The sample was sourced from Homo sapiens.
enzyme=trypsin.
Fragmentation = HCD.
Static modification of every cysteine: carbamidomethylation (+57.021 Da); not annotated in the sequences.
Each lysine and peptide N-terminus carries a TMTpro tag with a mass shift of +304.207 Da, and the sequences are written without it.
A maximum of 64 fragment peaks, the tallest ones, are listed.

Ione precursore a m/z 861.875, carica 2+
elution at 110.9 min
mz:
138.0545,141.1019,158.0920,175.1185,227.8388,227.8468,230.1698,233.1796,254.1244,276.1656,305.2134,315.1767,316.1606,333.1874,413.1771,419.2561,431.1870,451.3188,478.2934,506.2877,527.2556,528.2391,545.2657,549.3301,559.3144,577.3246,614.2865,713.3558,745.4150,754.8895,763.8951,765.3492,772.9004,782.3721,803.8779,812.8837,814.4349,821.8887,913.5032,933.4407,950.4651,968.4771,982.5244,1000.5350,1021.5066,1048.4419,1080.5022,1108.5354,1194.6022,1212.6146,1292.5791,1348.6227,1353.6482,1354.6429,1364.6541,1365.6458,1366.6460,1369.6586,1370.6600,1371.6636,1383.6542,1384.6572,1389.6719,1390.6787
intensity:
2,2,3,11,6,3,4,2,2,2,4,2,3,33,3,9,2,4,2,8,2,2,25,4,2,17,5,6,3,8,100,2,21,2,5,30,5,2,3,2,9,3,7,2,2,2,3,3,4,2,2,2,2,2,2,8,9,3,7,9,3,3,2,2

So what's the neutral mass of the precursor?
1721.735 Da, found by subtracting 1.00728 from the m/z and multiplying the difference by 2.

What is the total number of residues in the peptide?
Number of residues: 13.

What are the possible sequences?
NSAPAS[Phospho]VS[Phospho]PDGTR, probability 99%

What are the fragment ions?
y1-NH3	158.0920
y1	175.1185
y2	276.1656
intact tag	305.2134
y3-H2O	315.1767
y3-NH3	316.1606
y3	333.1874
b1	419.2561
y4-NH3	431.1870
a2	478.2934
b2	506.2877
y5-H2O	527.2556
y5-NH3	528.2391
y5	545.2657
a3	549.3301
b3-H2O	559.3144
b3	577.3246
y6-H3PO4	614.2865
y7-H3PO4	713.3558
b5	745.4150
prec-H3PO4++	812.8837
b6-H3PO4	814.4349
b7-H3PO4	913.5032
y10-H3PO4	1048.4419
b8-H3PO4	1080.5022
b10-H3PO4	1292.5791